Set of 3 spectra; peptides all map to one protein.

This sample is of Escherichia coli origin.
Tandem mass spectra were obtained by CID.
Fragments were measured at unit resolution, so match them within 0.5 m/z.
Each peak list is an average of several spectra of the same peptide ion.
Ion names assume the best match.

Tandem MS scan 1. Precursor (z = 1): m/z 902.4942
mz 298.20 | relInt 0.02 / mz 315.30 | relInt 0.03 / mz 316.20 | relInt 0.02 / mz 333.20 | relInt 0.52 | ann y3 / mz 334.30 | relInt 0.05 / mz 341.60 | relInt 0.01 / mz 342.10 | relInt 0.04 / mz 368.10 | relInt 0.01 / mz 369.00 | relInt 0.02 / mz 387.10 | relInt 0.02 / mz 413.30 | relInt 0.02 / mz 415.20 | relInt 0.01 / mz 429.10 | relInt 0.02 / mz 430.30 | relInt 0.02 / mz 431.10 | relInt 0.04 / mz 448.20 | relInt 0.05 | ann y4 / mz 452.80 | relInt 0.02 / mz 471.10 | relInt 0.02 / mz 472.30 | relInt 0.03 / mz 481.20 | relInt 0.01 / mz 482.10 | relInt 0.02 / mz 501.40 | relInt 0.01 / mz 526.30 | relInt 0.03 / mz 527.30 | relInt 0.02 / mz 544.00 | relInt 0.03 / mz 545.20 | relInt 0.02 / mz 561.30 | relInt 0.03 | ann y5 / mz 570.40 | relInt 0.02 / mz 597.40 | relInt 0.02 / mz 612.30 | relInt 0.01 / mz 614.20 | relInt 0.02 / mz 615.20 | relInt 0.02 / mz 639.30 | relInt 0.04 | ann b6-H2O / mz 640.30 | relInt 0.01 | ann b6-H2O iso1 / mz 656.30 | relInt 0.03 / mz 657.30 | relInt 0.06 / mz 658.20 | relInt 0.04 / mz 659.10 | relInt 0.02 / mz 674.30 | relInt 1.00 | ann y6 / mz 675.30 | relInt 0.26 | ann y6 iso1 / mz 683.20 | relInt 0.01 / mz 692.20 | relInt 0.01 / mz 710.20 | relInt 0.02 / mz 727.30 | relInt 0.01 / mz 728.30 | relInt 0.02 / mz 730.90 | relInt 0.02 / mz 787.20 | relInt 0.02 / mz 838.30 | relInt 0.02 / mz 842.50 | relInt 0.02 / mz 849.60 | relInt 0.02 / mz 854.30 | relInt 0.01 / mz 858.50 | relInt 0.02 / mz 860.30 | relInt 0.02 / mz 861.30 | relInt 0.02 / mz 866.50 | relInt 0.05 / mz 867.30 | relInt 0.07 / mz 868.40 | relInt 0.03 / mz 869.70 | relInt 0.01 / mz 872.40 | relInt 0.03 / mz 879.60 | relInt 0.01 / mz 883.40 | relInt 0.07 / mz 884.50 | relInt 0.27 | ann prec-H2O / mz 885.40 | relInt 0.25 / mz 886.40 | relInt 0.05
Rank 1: VELLDSAR
Probability correct: 99%

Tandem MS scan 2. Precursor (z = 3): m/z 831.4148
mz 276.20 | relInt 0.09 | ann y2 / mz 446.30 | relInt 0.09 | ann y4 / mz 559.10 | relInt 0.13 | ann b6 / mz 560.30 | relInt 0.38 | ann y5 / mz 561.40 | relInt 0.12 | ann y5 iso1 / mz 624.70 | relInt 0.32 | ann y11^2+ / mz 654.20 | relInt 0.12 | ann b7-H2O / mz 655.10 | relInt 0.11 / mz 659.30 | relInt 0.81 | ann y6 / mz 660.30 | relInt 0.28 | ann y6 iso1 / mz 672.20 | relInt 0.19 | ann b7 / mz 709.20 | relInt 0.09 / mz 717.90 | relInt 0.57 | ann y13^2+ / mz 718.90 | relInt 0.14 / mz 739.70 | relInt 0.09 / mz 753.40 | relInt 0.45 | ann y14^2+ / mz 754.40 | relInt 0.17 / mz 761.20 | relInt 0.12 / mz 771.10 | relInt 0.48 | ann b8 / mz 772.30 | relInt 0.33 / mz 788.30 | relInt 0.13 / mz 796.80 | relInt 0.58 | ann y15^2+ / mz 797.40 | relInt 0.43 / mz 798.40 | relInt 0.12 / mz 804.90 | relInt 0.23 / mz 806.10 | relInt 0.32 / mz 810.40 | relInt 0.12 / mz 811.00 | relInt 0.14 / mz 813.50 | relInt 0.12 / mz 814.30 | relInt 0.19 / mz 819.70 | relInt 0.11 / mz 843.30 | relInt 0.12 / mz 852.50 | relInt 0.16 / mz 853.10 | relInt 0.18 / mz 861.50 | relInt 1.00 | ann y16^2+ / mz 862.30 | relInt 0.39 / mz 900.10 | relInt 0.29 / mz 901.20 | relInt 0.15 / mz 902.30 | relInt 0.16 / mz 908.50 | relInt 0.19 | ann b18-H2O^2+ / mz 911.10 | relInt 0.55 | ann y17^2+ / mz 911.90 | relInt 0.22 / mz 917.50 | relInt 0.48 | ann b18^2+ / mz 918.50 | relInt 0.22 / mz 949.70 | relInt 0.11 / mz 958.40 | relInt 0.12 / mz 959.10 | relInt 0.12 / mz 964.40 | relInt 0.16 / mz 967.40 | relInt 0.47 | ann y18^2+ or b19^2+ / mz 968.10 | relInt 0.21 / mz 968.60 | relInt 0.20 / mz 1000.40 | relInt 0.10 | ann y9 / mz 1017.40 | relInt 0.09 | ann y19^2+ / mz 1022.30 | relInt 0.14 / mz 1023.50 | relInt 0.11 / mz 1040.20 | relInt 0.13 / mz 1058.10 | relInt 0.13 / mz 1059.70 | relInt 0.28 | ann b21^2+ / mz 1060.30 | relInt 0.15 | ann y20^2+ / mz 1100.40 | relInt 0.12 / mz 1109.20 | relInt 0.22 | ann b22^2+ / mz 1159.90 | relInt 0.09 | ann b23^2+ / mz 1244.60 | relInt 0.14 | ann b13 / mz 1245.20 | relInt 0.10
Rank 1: VDTGSVLVESAGETM[Oxidation]NNIVNAVTR
Probability correct: 99%

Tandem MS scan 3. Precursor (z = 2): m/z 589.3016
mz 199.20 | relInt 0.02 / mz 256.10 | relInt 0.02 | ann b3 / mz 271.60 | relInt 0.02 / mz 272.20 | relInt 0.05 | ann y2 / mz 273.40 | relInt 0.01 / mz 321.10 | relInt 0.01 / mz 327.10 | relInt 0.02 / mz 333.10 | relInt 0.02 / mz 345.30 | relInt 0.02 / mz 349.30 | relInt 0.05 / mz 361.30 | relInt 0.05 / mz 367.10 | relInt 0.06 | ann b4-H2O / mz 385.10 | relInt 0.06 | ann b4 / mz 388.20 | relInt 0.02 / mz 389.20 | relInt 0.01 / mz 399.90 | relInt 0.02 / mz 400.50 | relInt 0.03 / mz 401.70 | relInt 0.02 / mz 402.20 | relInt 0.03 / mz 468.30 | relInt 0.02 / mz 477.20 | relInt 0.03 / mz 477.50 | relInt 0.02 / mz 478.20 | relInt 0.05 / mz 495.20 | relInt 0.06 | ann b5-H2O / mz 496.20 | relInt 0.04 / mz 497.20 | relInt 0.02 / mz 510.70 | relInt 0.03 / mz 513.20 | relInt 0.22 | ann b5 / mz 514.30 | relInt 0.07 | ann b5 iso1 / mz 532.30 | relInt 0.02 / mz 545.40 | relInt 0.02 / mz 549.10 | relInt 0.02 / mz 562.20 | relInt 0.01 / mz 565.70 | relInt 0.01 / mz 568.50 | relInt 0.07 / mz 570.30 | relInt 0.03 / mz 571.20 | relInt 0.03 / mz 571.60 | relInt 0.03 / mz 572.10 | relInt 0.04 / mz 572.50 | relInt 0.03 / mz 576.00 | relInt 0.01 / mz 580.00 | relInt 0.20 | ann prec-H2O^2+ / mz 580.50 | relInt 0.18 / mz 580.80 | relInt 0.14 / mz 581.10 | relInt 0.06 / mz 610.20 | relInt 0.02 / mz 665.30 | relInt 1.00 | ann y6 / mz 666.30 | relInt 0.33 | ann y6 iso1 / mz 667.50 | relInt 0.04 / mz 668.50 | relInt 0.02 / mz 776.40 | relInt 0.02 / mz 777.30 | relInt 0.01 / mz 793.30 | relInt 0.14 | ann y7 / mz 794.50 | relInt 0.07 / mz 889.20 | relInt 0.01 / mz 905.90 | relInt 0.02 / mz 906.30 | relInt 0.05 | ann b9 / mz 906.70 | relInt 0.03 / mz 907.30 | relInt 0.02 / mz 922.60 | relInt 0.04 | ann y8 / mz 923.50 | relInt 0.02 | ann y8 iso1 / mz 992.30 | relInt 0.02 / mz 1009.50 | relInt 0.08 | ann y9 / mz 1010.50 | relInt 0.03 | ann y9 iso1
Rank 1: PASEQPPAQPR
Probability correct: 99%

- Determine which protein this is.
  Methyl-accepting chemotaxis protein II (tar, P07017).

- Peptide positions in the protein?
  VELLDSAR (87-94), VDTGSVLVESAGETMNNIVNAVTR (426-449), PASEQPPAQPR (530-540).

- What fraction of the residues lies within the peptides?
  The sequence coverage is 43 of 553 residues, equal to 8%.